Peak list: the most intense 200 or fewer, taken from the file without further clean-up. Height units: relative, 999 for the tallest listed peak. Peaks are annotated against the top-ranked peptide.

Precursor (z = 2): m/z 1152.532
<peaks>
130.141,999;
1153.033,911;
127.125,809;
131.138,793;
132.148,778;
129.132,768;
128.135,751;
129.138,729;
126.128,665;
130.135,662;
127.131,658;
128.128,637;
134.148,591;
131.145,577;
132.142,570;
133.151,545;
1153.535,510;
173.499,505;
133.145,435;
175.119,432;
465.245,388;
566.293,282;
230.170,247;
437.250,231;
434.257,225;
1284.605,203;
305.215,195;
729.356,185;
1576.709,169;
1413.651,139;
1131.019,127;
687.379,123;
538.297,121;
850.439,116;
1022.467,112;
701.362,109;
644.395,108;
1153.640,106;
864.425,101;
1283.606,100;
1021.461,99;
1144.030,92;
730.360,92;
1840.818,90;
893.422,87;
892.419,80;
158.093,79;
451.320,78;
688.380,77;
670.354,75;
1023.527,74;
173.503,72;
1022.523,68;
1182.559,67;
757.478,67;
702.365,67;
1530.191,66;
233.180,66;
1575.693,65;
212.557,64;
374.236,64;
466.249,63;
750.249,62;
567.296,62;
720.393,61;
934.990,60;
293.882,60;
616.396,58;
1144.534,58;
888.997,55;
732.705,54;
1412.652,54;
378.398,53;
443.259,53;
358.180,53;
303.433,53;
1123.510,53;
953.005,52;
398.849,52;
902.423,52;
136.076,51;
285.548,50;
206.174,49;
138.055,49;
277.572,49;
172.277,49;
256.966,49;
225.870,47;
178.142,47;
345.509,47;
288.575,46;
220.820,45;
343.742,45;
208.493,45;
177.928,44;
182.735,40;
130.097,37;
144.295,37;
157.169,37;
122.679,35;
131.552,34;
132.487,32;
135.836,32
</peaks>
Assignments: reporter = 126.128, reporter = 127.125, reporter = 127.131, reporter = 128.128, reporter = 128.135, reporter = 129.132, reporter = 129.138, reporter = 130.135, reporter = 130.141, reporter = 131.138, reporter = 131.145, reporter = 132.142, reporter = 132.148, reporter = 133.145, reporter = 133.151, reporter = 134.148, Imm-Y = 136.076, y1-NH3 = 158.093, y1 = 175.119, cleaved tag = 305.215, a1 = 437.250, b1 = 465.245, b1 13C = 466.249, a2 = 538.297, b2 = 566.293, b2 13C = 567.296, y6-NH3 = 670.354, y6 = 687.379, y6 13C = 688.380, a3 = 701.362, a3 13C = 702.365, b3 = 729.356, b3 13C = 730.360, y7 = 850.439, a4 = 864.425, b4 = 892.419, b4 13C = 893.422, b5 = 1021.461, b5 13C = 1022.467, y9 = 1022.523, y9 13C = 1023.527, precursor-NH3++ = 1144.030, precursor-NH3++ 13C = 1144.534, y10 = 1182.559, y11 = 1283.606, y12 = 1412.652
Call: [+304.2071]-C[+57.0215]TYYETC[+57.0215]ATYGLNVER [99%]
Modified residues: a TMTpro tag on the N-terminus, carbamidomethylation on C1 and carbamidomethylation on C7
Intensity explained: 72%
Bond coverage: 10 of 15
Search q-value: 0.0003
Residues the ladder does not order: A8-T9, G11-E15

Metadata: The sample was prepared from Rattus norvegicus. Recorded for this sample: material: whole brain. Peptides were produced with trypsin as the protease. The instrument in this experiment was Orbitrap Fusion; ions were fragmented by HCD.